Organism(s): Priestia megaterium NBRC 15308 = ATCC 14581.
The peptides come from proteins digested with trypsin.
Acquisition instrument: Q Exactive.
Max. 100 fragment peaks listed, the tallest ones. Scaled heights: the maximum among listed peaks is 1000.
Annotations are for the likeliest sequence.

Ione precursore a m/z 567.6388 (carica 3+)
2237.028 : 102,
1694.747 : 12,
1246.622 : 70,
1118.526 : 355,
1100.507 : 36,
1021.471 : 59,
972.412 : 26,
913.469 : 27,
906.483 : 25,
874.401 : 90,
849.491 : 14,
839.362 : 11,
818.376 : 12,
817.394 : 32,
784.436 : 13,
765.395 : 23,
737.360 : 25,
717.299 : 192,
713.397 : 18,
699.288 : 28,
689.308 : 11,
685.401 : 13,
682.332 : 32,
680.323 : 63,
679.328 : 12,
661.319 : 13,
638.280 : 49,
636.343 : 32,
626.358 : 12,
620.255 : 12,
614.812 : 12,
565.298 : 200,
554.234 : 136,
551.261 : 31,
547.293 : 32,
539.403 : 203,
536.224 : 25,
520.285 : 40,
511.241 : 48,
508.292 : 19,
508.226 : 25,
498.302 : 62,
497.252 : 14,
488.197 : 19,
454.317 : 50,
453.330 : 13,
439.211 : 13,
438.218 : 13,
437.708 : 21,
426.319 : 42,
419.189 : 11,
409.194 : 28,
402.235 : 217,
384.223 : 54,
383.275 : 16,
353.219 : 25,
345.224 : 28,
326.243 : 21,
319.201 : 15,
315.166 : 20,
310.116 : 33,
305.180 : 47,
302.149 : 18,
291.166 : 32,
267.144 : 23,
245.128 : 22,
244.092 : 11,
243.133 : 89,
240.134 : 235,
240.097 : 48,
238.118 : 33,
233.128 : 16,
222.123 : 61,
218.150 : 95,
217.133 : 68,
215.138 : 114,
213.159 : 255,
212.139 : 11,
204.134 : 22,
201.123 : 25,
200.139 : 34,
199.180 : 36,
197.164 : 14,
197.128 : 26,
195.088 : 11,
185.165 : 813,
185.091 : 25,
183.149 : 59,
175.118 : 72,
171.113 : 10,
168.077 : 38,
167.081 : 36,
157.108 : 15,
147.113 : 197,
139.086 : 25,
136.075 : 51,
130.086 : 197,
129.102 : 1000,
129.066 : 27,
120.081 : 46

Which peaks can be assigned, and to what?
120.081 is F immonium; 129.102 is y1-H2O; 130.086 is y1-NH3; 136.075 is Y immonium; 147.113 is y1; 167.081 is int PS-H2O; 185.091 is int PS; 185.165 is a2; 195.088 is int GH; 200.139 is y2-H2O; 201.123 is y2-NH3; 213.159 is b2; 215.138 is int IE-CO; 217.133 is int PF-CO; 218.150 is y2; 243.133 is int IE; 245.128 is int PF; 302.149 is int PFG; 305.180 is y3; 310.116 is int GHD; 326.243 is b3; 384.223 is y4-H2O; 402.235 is y4; 409.194 is y7^2+; 419.189 is int YPSA; 437.708 is y8^2+; 439.211 is int PFGH; 511.241 is y9^2+; 547.293 is y5-H2O; 554.234 is int PFGHD; 565.298 is y5; 614.812 is y11-H2O^2+; 679.328 is y12-H2O^2+; 680.323 is y6; 717.299 is int PFGHDY; 874.401 is y8; 1021.471 is y9; 1100.507 is y10-H2O; 1118.526 is y10; 1246.622 is y11

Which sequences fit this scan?
  LVIEKPFGHDYPSAK	almost certain, 99%

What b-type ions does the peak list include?
b2 and b3.